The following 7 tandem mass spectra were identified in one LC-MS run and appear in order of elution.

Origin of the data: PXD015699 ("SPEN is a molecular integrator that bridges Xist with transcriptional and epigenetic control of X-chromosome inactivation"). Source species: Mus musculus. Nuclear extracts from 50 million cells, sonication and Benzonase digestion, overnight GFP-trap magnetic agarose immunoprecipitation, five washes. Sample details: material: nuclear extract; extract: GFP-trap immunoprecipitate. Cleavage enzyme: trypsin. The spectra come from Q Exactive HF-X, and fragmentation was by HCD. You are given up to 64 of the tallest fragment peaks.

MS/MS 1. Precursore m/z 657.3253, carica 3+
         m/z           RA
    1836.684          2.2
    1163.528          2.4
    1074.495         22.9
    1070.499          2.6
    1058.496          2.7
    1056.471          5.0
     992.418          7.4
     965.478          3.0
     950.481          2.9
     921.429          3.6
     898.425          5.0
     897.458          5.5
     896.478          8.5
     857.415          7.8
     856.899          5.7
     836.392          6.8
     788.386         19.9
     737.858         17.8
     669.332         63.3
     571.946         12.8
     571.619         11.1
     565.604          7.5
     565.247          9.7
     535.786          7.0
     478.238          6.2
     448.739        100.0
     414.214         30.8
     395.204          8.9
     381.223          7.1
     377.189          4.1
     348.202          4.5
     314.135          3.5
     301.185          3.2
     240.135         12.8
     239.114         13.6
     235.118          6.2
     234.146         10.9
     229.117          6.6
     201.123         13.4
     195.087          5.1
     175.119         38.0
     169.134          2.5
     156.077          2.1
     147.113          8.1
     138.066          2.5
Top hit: KEHTHPSAADGPQAPRDR
ID confidence: 90%
Chemical formula: C81H128N30O28; Calculated monoisotopic mass: 1968.9514 Da; Bond coverage: 6 of 17; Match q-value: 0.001
Peak labels: 175.12 -> y1; 896.48 -> y8; 448.74 -> y8++; 669.33 -> y13++; 737.86 -> y14++; 788.39 -> y15++; 921.43 -> y17++; 395.20 -> b3; 1074.50 -> b10; 898.43 -> b17++; 240.14 -> b2-H2O; 377.19 -> b3-H2O; 478.24 -> b4-H2O; 235.12 -> internal HP; 239.11 -> internal HT

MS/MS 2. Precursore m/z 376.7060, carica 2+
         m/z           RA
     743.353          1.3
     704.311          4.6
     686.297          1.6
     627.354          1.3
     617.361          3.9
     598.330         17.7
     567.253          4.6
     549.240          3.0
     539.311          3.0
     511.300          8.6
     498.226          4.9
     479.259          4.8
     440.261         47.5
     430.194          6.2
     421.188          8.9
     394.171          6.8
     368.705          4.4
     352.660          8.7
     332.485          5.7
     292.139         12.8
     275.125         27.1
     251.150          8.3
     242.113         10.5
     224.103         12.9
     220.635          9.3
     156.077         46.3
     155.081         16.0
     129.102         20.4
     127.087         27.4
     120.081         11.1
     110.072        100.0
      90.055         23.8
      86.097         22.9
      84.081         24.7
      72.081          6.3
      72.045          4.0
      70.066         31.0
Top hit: GPSAPAPR
ID confidence: 90%
Chemical formula: C32H53N11O10; Calculated monoisotopic mass: 751.3977 Da; Bond coverage: 3 of 7; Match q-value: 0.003
Peak labels: 440.26 -> y4; 220.64 -> y4++; 511.30 -> y5; 598.33 -> y6; 155.08 -> b2; 242.11 -> b3; 224.10 -> b3-H2O; 127.09 -> a2; 70.07 -> immonium P

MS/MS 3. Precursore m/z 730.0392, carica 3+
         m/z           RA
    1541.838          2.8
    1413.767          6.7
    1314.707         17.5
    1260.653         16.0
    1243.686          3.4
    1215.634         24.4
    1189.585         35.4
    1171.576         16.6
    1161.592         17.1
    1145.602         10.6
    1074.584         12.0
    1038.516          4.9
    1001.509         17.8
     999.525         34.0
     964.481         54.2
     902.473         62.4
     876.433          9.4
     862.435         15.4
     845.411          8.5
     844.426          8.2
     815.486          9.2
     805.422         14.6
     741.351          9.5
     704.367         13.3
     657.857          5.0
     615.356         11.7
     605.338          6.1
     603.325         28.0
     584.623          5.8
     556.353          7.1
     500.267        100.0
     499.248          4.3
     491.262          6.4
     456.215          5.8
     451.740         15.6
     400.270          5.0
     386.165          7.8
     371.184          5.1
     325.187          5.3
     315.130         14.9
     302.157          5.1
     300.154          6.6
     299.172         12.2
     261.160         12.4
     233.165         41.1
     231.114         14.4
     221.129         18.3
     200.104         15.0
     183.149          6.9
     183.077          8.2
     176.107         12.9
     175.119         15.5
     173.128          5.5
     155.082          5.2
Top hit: IFPDRLSGDTSPPTTPSFPR
ID confidence: 90%
Chemical formula: C98H150N26O31; Calculated monoisotopic mass: 2187.0960 Da; Bond coverage: 8 of 19; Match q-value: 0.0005
Peak labels: 175.12 -> y1; 603.33 -> y5; 704.37 -> y6; 805.42 -> y7; 902.47 -> y8; 451.74 -> y8++; 999.53 -> y9; 500.27 -> y9++; 964.48 -> y18++; 261.16 -> b2; 1001.51 -> b9; 1189.59 -> b11; 491.26 -> y9-H2O++; 1171.58 -> b11-H2O; 876.43 -> b17-H2O++; 233.17 -> a2; 1161.59 -> a11; 300.15 -> internal PTT

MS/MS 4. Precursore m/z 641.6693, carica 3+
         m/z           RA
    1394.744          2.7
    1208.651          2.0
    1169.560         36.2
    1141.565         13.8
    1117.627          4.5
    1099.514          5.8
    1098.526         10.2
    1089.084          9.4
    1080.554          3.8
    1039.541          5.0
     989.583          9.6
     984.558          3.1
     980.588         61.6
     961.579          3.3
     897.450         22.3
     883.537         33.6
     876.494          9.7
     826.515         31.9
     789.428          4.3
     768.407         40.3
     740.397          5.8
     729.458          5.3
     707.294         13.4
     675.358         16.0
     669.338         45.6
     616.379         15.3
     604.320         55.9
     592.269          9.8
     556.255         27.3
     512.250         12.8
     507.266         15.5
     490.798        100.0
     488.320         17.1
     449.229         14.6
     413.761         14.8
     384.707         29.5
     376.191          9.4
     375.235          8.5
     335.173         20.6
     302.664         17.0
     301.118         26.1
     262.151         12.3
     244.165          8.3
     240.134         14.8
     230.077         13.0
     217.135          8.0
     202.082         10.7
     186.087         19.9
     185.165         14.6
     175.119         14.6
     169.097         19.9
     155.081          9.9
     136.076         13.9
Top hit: SSYIRVLGIQVDTDGSGR
ID confidence: 90%
Chemical formula: C81H135N25O29; Calculated monoisotopic mass: 1921.9858 Da; Bond coverage: 7 of 17; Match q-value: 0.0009
Peak labels: 175.12 -> y1; 376.19 -> y4; 592.27 -> y6; 707.29 -> y7; 876.49 -> b8; 989.58 -> b9; 1117.63 -> b10; 961.58 -> a9; 136.08 -> immonium Y
Probably co-isolated: AGGDPGPLQLLSR (2+), giving 186.09 -> b3; 262.15 -> y2; 375.24 -> y3; 488.32 -> y4; 616.38 -> y5; 729.46 -> y6; 826.52 -> y7; 883.54 -> y8; 980.59 -> y9

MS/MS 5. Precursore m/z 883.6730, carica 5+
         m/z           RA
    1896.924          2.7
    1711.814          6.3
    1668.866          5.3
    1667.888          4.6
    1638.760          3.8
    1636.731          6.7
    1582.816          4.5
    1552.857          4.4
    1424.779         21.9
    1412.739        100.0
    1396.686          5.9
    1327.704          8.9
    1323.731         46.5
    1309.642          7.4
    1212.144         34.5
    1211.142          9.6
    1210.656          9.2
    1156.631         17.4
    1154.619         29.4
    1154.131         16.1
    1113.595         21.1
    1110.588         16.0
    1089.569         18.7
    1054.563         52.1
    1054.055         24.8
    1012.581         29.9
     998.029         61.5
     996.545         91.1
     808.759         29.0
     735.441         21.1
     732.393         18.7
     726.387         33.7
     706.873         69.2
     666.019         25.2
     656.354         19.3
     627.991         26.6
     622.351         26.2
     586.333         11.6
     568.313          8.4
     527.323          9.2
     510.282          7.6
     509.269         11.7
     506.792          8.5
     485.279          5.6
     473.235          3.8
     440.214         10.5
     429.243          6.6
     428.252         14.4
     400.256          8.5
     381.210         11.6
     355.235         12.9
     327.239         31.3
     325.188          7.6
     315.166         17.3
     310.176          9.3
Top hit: LSNLVGKPSENHPLHNSGLLSLDPVQDKTPLYSQLLQAYK
ID confidence: 90%
Chemical formula: C198H317N53O61; Calculated monoisotopic mass: 4413.3332 Da; Bond coverage: 19 of 39; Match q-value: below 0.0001
Peak labels: 310.18 -> y2; 381.21 -> y3; 509.27 -> y4; 622.35 -> y5; 735.44 -> y6; 1113.60 -> y9; 1323.73 -> y11; 1424.78 -> y12; 1552.86 -> y13; 1667.89 -> y14; 996.55 -> y17++; 1054.06 -> y18++; 1110.59 -> y19++; 1154.13 -> y20++; 1210.66 -> y21++; 315.17 -> b3; 428.25 -> b4; 527.32 -> b5; 627.99 -> b18+++; 998.03 -> b19++; 1054.56 -> b20++; 732.39 -> b21+++; 1154.62 -> b22++; 1212.14 -> b23++; 1089.57 -> b21-NH3++; 400.26 -> a4; 325.19 -> internal PVQ; 355.24 -> internal QLL; 440.21 -> internal DPVQ; 473.24 -> internal QDKT; 568.31 -> internal PVQDK

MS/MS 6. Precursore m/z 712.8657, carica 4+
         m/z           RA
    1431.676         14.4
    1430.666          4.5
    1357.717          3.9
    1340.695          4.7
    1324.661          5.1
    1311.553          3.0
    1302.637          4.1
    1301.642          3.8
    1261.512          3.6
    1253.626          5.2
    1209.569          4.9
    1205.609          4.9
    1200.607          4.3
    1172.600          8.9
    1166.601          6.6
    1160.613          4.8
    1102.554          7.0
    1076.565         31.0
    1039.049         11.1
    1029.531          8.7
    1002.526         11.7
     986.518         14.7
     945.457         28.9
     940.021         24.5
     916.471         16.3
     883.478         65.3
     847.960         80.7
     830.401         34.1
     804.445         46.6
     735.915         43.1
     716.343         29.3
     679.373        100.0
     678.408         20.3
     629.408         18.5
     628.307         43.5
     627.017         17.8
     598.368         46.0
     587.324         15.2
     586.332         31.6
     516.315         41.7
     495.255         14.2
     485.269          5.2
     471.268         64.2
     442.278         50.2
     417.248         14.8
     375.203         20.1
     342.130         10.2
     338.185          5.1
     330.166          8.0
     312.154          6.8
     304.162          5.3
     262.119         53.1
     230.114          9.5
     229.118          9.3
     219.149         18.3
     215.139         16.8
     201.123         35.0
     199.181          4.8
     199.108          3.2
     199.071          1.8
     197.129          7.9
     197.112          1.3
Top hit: TVTFKDVAVDLTQEEWQQMKPAQR
ID confidence: 90%
Chemical formula: C125H198N34O40S; Calculated monoisotopic mass: 2847.4225 Da; Bond coverage: 9 of 23; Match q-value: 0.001
Peak labels: 471.27 -> y4; 986.52 -> y8; 1172.60 -> y9; 1301.64 -> y10; 830.40 -> y13++; 1200.61 -> y20++; 1324.66 -> y22++; 916.47 -> y23+++; 201.12 -> b2; 1076.57 -> b10; 312.15 -> internal DLT-H2O; 330.17 -> internal DLT; 1302.64 -> y10 M+1

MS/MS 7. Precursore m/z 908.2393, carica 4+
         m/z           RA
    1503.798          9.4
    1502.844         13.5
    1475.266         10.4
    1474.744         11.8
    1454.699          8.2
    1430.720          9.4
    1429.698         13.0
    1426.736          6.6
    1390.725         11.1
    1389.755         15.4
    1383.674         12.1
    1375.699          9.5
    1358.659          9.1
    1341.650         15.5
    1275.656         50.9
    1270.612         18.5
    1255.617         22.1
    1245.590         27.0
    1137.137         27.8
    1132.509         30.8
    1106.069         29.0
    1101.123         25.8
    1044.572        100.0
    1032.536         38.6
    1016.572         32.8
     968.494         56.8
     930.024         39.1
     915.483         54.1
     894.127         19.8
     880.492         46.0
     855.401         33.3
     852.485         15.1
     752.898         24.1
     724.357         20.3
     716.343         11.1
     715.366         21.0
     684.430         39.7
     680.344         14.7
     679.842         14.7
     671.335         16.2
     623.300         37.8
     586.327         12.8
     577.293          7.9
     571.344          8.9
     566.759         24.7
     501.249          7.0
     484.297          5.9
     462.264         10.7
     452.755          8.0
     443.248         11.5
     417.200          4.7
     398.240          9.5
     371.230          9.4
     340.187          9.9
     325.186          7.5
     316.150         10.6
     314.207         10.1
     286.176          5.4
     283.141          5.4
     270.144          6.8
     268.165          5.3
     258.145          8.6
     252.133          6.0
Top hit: SEVTGTKDQADLLALGTAVGSILLYSTVRGELHSK
ID confidence: 90%
Chemical formula: C158H265N43O54; Calculated monoisotopic mass: 3628.9312 Da; Bond coverage: 12 of 34; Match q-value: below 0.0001
Peak labels: 484.30 -> y4; 1389.76 -> y12; 1502.84 -> y13; 880.49 -> y16++; 930.02 -> y17++; 1044.57 -> y20++; 1101.12 -> y21++; 316.15 -> b3; 417.20 -> b4; 1132.51 -> b11; 566.76 -> b11++; 1245.59 -> b12; 623.30 -> b12++; 1358.66 -> b13; 679.84 -> b13++; 1429.70 -> b14; 715.37 -> b14++; 1341.65 -> b13-NH3; 671.34 -> b13-NH3++; 258.15 -> internal VTG; 371.23 -> internal GSIL; 680.34 -> b13++ M+1
Probably co-isolated: SLIEKIPTAKPELFAYPLDWSIVDSILMERR (4+), giving 314.21 -> b3; 443.25 -> b4; 571.34 -> b5; 684.43 -> b6